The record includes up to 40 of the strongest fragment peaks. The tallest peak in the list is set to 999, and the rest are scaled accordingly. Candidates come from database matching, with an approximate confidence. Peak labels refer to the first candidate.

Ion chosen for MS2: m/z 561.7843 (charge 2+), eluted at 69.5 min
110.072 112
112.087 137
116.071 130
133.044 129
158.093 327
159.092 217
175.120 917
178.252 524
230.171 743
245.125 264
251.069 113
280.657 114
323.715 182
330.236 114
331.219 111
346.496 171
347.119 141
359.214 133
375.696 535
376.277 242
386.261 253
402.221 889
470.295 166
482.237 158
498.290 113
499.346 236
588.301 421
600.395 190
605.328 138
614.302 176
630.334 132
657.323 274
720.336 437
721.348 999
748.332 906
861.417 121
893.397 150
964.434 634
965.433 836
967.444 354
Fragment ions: 175.120 -> y1 +R, 721.348 -> y5, 402.221 -> b2 +(tmt)-GD, 588.301 -> b3 +W, 748.332 -> b4 +C(cam), 861.417 -> b5 +I, 158.093 -> y1-NH3, 245.125 -> y2-NH3, 720.336 -> a4, 112.087 -> Imm-R-NH3, 133.044 -> Imm-C(cam), 159.092 -> Imm-W, 230.171 -> cleaved tag
Peptide call: (tmt)-GDWC(cam)ISR (0.99)
Mods: a TMT 6/10/11-plex tag on the N-terminus and carbamidomethylation on C4
Calculated monoisotopic mass: 1121.5491 Da
Matched intensity: 50%
Bond coverage: 5 of 6
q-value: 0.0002
Protein match: Isoleucine--tRNA ligase (ileS, B8FT35)
Protein positions: 448-454
Taxon: Desulfitobacterium hafniense
Order not shown by the fragments: G1-D2

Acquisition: In terms of species, the sample is from Desulfitobacterium hafniense DCB-2. Conditions of this sample: strain: DCB-2; material: cells; extract: OFF-Gel peptide fraction; fraction: 02. The digesting enzyme was trypsin. Instrument: Orbitrap Fusion Lumos; fragmentation: HCD.